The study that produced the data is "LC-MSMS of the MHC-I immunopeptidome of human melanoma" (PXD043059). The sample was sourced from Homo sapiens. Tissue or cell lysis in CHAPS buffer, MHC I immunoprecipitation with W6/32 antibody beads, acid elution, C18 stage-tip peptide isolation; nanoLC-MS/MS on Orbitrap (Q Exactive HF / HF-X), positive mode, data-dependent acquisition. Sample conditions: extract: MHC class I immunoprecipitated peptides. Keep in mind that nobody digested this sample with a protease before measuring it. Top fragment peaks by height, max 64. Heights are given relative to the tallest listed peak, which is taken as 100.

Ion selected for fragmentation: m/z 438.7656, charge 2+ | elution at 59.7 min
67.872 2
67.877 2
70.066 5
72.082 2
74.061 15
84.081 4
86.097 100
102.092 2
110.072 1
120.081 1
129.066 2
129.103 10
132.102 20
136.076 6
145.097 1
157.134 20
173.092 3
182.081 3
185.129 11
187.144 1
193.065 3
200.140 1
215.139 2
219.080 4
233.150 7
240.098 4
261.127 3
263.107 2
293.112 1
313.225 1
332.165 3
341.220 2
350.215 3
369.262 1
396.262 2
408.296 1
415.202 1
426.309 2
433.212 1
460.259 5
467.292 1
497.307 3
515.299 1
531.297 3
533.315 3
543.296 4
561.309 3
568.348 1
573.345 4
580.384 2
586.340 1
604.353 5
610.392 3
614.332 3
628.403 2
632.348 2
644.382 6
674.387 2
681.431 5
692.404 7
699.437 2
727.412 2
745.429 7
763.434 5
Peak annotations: 132.102 y1; 233.150 y2; 692.404 y6; 763.434 y7; 185.129 b2; 313.225 b3; 426.309 b4; 573.345 b5; 644.382 b6; 745.429 b7; 215.139 y2-H2O; 433.212 y4-H2O; 628.403 y6-CH4SO; 674.387 y6-H2O; 699.437 y7-CH4SO; 408.296 b4-H2O; 580.384 b6-CH4SO; 681.431 b7-CH4SO; 727.412 b7-H2O; 157.134 a2; 145.097 int. AT-CO; 173.092 int. AT; 200.140 int. AK; 219.080 int. M(ox)A; 261.127 int. LM(ox); 332.165 int. LM(ox)A; 460.259 int. AKLM(ox); 74.061 immonium T; 84.081 immonium K-NH3; 86.097 immonium L/I
Proposed sequence: LAKLM(ox)ATL
Confidence: 0.99
Lower-ranked matches: nothing close
Theoretical neutral mass: 875.5150 Da
Error: +1.8 ppm
Share of listed intensity explained: 74%
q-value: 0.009
Organism: Homo sapiens
Precursor neutral mass: 875.517 Da
Residues whose order the peaks leave open: none